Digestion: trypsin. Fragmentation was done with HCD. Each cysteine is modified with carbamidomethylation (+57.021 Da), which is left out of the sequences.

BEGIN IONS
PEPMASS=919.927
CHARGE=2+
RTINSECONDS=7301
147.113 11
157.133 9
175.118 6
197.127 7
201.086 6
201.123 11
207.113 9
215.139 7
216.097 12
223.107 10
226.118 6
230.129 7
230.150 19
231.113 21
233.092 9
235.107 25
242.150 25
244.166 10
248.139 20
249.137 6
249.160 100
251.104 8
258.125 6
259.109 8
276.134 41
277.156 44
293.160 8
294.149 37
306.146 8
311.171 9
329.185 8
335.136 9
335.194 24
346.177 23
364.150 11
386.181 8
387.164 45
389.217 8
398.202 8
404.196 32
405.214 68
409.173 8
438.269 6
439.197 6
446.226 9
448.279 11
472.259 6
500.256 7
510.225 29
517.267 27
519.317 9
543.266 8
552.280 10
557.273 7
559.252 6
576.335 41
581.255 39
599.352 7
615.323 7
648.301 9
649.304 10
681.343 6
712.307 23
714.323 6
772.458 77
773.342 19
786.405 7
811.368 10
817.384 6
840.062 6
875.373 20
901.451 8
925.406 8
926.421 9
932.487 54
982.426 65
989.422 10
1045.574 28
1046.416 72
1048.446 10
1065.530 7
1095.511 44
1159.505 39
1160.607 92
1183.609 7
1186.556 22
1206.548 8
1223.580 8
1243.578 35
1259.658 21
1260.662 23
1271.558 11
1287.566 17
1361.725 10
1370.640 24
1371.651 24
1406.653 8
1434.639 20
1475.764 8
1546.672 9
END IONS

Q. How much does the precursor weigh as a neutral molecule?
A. 1837.839 Da. Working: subtract the proton mass 1.00728 from the m/z, then multiply by 2.

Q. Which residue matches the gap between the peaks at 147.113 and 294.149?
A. Between the peaks lies a gap of 147.036, matching methionine (M) with oxidation, for which the residue mass is 147.035.

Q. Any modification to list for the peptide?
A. Reportable modification: yes; oxidation on M14.

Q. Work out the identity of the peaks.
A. y1 = 147.113 | y2-CH4SO = 230.150 | a2 = 249.160 | b2 = 277.156 | y2 = 294.149 | internal GNY = 335.136 | internal IQF = 389.217 | internal QFQ = 404.196 | b3 = 405.214 | y3 = 409.173 | y4-CH4SO = 446.226 | y4 = 510.225 | b4 = 552.280 | y5 = 581.255 | y6-CH4SO = 648.301 | y6 = 712.307 | y13-NH3++ = 773.342 | y7-CH4SO = 811.368 | y7 = 875.373 | y8-CH4SO = 925.406 | y9-CH4SO = 982.426 | y8 = 989.422 | y9 = 1046.416 | y10-CH4SO = 1095.511 | y10 = 1159.505 | y11-CH4SO = 1223.580 | y11 = 1287.566 | y12-CH4SO = 1370.640 | y12-CH4SO iso1 = 1371.651 | y12 = 1434.639

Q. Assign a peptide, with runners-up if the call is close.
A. YIQFQIGNYMATDM[Oxidation]K [0.99]
Likely co-fragmented peptide: YSLNTVDICPVGALTSK, 2+, precursor 919.47. Ions: b2 = 251.104 | y3 = 335.194 | y4 = 448.279 | y5 = 519.317 | y6 = 576.335 | y8 = 772.458 | y9 = 932.487 | y10 = 1045.574 | y11 = 1160.607